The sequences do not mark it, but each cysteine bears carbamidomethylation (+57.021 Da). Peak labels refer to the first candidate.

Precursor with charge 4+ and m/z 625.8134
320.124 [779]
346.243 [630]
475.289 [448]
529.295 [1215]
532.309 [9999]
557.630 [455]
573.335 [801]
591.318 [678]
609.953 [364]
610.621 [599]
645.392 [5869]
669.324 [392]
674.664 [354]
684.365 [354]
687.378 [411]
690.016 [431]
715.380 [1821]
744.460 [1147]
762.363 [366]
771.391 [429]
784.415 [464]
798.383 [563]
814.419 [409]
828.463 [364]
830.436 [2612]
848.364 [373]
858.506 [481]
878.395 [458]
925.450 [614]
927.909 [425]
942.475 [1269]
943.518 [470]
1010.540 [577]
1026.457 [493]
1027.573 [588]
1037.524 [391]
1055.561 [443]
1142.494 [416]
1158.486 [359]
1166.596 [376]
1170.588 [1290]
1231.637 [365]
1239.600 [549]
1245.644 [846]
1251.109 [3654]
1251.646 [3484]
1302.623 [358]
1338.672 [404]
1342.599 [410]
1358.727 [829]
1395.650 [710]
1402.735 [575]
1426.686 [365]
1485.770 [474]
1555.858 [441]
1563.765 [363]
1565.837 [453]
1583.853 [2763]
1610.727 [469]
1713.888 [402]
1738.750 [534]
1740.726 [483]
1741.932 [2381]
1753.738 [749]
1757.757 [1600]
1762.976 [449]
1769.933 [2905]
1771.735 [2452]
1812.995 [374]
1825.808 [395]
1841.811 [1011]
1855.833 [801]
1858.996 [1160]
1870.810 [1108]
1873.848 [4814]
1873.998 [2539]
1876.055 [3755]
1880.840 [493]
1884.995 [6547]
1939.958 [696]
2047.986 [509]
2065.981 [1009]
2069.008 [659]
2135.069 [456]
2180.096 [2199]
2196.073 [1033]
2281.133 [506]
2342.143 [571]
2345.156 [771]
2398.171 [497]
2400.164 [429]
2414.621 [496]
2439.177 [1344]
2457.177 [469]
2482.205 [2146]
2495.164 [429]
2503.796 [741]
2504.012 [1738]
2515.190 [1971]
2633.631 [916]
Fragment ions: y3+ = 346.243 | y4+ = 475.289 | y5+ = 532.309 | y6+ = 645.392 | y7+ = 744.460 | y8+ = 858.506 | b10+ = 1142.494 | y13+ = 1358.727 | b16-H2O+ = 1738.750 | b17+ = 1855.833 | y19+ = 2069.008
Candidates, best first:
1. NGFIQSLKDDPSQSTNVLGEAKK with an aluminium ion in place of three protons (+23.958 Da); the site is not settled | 0.40

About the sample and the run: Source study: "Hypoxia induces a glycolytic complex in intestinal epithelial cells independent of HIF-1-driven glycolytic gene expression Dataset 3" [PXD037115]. organism=Homo sapiens. The study asks how hypoxia promotes glycolysis beyond HIF-1-driven transcription of glycolytic enzymes. Rate-limiting glycolytic enzymes were immunoprecipitated from Caco-2 intestinal epithelial cells kept in normoxia or hypoxia (1% O2), and their interactomes were analysed by mass spectrometry. Experimental condition: strain: Caco-2; material: cells. Enzymatic digestion was performed using trypsin. Data were collected on Q Exactive. Peaks come from MaxQuant's processed lists, in which most multiply charged fragments are given as 1+.